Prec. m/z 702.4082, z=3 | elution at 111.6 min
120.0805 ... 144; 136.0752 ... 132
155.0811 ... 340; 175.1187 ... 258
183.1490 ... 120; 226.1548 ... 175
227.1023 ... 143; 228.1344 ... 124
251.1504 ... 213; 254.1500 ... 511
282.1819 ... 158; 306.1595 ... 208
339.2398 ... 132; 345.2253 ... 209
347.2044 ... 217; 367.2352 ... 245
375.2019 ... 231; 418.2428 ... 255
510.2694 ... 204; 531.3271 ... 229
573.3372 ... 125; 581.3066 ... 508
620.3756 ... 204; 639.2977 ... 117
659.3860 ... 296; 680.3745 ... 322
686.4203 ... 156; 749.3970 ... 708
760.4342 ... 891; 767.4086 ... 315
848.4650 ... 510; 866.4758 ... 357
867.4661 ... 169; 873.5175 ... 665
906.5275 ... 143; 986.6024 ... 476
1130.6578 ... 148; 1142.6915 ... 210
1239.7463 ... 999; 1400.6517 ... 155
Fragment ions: 175.1187 (y(1) +R) | 347.2044 (y(3) +AT) | 418.2428 (y(4) +A) | 531.3271 (y(5) +I) | 659.3860 (y(6) +Q) | 760.4342 (y(7) +T) | 873.5175 (y(8) +L) | 986.6024 (y(9) +L) | 1142.6915 (y(11) +GV) | 1239.7463 (y(12) +P) | 620.3756 (y(12)(2+)) | 251.1504 (b(2) +HL) | 510.2694 (b(5) +TSA) | 581.3066 (b(6) +A) | 680.3745 (b(7) +V) | 767.4086 (b(8) +S) | 866.4758 (b(9) +V) | 749.3970 (b(8)-18) | 375.2019 (b(8)-18(2+)) | 848.4650 (b(9)-18) | 906.5275 (b(19)-18(2+)) | 155.0811 (internal-PG) | 254.1500 (internal-VPG) | 367.2352 (internal-PGVL)
Leading candidate: HLTSAAVSVPGVLLTQIAATR (prob. 0.99)
Modified residues: none; Monoisotopic mass: 2104.2004 Da; Intensity explained: 79%; Cleavages seen: 15 of 20; From protein: Probable fatty acid synthase Fas (Fatty acid synthetase) (fas, P95029); Location: 108-128; Species: Mycobacterium tuberculosis; Neutral mass: 2104.203 Da
Looks chimeric with: VQFQSGGANSPALYLLDGLR (3+), giving 228.1344 (b(2)) | 345.2253 (y(3)) | 573.3372 (y(5)) | 686.4203 (y(6)) | 1130.6578 (y(10))

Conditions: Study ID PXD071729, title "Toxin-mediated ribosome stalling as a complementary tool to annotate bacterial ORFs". The sample under study is from Mycobacterium tuberculosis H37Rv. Proteolytic enzyme: trypsin. Analysis was carried out on Orbitrap Eclipse.